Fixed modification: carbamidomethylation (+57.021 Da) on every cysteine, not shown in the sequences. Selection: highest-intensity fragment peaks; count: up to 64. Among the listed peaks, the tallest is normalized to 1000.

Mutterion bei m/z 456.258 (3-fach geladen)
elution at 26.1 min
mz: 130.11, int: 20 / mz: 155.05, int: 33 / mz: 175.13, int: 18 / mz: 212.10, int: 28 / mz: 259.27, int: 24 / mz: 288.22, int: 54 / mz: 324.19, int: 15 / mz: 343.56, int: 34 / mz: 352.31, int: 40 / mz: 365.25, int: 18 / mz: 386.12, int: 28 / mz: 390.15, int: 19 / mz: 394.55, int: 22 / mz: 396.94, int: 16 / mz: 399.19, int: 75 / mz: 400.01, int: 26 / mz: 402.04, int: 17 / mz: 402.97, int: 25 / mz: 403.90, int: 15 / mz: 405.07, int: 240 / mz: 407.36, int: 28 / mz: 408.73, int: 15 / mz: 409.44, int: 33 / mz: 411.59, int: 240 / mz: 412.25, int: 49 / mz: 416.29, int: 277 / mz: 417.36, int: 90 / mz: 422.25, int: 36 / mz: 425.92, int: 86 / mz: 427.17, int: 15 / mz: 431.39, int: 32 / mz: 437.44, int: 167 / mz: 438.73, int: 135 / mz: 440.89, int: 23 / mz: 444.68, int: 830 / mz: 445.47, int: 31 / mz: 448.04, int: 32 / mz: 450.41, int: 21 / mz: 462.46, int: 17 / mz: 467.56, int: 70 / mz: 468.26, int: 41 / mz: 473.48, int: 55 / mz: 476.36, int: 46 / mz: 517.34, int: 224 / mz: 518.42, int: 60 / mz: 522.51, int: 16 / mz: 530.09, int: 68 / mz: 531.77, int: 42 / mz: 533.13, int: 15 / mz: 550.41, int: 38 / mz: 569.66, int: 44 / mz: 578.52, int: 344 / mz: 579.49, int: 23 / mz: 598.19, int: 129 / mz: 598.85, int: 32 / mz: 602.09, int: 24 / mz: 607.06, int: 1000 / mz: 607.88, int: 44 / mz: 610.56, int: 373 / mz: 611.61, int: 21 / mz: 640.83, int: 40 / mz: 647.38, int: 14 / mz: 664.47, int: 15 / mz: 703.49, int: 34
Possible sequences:
#1 GPGPLKNWTQIR (very high, 99%)
Modifications: none
Molecular formula: C62H99N19O16
Calculated monoisotopic mass: 1365.7517 Da
Matched intensity: 51%
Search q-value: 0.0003
Protein match: Lactate utilization protein B (lutB, O07021)
Protein positions: 441-452
Taxon: Bacillus subtilis
Labelled peaks: 155.05 b2, 212.10 b3, 288.22 y2, 405.07 y10+++, 416.29 y3, 417.36 y3 isotope, 422.25 b5, 425.92 b8++, 437.44 y11+++, 473.48 y7++, 476.36 b9++, 517.34 y4, 518.42 y4 isotope, 550.41 b6, 578.52 y9++, 598.19 y10-H2O++ or y10-NH3++, 607.06 y10++, 703.49 y5

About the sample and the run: Sample from Bacillus subtilis subsp. subtilis str. 168. The sample: strain: 168 trp+; material: cells (intracellular proteins); extract: Arg-C digest; method: LTQ Orbitrap Elite, CID. Fragmentation | CID. Low-resolution MS/MS; allow 0.5 m/z on fragment masses.